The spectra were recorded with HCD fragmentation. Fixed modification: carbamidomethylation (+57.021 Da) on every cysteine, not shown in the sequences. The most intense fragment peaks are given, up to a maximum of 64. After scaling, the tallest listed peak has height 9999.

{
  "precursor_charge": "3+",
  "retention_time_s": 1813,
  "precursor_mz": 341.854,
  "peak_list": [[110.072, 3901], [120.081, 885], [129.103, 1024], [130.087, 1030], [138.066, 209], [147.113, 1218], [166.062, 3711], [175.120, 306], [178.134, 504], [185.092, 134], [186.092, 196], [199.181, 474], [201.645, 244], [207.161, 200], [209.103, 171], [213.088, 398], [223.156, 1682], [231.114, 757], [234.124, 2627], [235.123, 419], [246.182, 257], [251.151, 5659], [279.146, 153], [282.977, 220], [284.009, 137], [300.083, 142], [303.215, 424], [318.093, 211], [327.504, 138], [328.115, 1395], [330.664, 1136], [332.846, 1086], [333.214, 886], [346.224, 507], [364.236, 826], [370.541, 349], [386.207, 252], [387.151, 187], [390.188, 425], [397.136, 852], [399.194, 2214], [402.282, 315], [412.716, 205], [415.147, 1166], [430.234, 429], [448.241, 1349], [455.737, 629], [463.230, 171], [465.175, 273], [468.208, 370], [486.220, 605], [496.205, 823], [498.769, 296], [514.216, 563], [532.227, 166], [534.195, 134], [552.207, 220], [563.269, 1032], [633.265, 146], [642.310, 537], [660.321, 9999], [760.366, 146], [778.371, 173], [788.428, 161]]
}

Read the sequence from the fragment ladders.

Precursor record: m/z 341.854 | charge 3+ | neutral mass 1022.540 Da.

y series from the C-terminal end, starting value H2O + H+ (19.018):
y1 147.113: +128.095 = K
y2 246.182: +99.069 = V
y3 333.214: +87.032 = S
y4 448.241: +115.027 = D
y5 563.269: +115.028 = D
y6 660.321: +97.052 = P
What remains between the final y ion and the whole peptide (MH+)? 363.23 = a stretch of undetermined residues

Starting from a proton (1.007), the b series reads from the N-terminus:
b? 364.236: +363.229 = a stretch of undetermined residues
b? 778.371: +414.135 = a stretch of undetermined residues
Subtract the last b ion from the whole peptide (MH+, less water): 227.17 = a gap that may be K + V (this step gives no order)

These steps get as far as [gap 363.229]PDDSVK, leaving the gaps open.

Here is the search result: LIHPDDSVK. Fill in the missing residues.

The gap of 363.229 is LIH, calculated 363.227.
Its calculated mass is 1022.540 Da, and the precursor gives 1022.540.

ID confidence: very strong
Matched peaks: 110.072 = Imm-H, 129.103 = y_1-H2O, 130.087 = y_1-NH3, 147.113 = y_1, 185.092 = int. PD-CO, 199.181 = a_2, 213.088 = int. PD, 223.156 = int. IH-CO, 246.182 = y_2, 251.151 = int. IH, 300.083 = int. DDS-H2O, 318.093 = int. DDS, 328.115 = int. PDD, 330.664 = y_6++, 333.214 = y_3, 346.224 = b_3-H2O, 364.236 = b_3, 390.188 = y_7-H2O++, 399.194 = y_7++, 415.147 = int. PDDS, 430.234 = y_4-H2O, 448.241 = y_4, 455.737 = y_8++, 463.230 = int. IHPD, 465.175 = int. HPDD, 514.216 = int. PDDSV, 563.269 = y_5, 642.310 = y_6-H2O, 660.321 = y_6, 760.366 = b_7-H2O, 778.371 = b_7